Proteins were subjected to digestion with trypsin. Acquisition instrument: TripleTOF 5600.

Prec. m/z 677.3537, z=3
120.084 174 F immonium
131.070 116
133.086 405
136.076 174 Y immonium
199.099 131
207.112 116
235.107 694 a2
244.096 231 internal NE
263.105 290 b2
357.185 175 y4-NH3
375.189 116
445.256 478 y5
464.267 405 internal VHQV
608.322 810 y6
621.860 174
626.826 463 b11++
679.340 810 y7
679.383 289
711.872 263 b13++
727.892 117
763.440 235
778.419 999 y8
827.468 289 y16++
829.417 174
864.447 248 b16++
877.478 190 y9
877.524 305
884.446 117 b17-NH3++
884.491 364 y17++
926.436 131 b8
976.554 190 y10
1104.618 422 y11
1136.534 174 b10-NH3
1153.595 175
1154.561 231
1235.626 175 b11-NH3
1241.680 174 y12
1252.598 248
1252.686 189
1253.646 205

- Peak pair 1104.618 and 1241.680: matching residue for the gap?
  Peak-to-peak difference 137.062; matches histidine (H), residue mass 137.059.

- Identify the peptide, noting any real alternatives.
  DFNEALVHQVVVAYAAGAR [0.99]

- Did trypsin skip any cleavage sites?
  Zero.

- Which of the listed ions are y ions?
  y5, y6, y7, y8, y9, y10, y11, y12, y16 and y17.